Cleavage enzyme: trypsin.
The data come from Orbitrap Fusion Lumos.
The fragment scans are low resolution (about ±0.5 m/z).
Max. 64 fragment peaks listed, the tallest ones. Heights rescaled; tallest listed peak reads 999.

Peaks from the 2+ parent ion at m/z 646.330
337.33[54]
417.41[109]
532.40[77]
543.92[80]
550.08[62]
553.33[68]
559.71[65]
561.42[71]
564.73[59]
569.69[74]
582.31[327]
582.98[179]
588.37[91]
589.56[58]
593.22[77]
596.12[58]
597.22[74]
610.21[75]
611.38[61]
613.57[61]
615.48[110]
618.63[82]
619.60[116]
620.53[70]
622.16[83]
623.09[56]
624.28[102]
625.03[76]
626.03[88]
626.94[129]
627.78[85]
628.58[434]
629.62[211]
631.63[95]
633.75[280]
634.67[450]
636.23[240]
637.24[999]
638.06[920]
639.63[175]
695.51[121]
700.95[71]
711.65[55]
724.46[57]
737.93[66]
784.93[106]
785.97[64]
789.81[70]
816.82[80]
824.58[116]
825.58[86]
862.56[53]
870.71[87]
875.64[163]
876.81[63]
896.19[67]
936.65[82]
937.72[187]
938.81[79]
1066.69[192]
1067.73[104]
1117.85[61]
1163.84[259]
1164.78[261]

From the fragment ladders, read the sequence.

The precursor at m/z 646.330 with charge 2+ has a neutral mass of 1290.645 Da.

From a start of water plus a proton (19.018), the y ions read from the C-terminal end:
y 417.41: +398.39 = a stretch of undetermined residues
y 532.40: +114.99 = D
y 695.51: +163.11 = Y
y 824.58: +129.07 = E
y 937.72: +113.14 = L/I
y 1066.69: +128.97 = E
y 1163.84: +97.15 = P
Intact peptide (MH+) less the final y ion: 127.81 = K/Q

From the N-terminus, the b series, with one proton (1.007) as its origin:
b 875.64: +874.63 = a stretch of undetermined residues
b 1117.85: +242.21 = a gap (could be E + L/I, or K/Q + N, in either order)
Final b -> MH+ less water: 155.79 = R

Together the steps give (K/Q)PELEYD[242.21]R, with each open stretch written as its mass. L stands for leucine or isoleucine, which have the same mass.

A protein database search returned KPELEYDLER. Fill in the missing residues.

LE accounts for the 242.21 gap (calc. 242.127).
Whole peptide: calculated 1290.646 Da, measured 1290.645.

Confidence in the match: 0.99
Matched peaks: 337.33 b3-H2O | 417.41 y3 | 532.40 y4 | 582.31 y9²⁺ | 637.24 precursor-H2O²⁺ | 695.51 y5 | 824.58 y6 | 875.64 b7 | 876.81 b7 iso1 | 937.72 y7 | 938.81 y7 iso1 | 1066.69 y8 | 1067.73 y8 iso1 | 1117.85 b9 | 1163.84 y9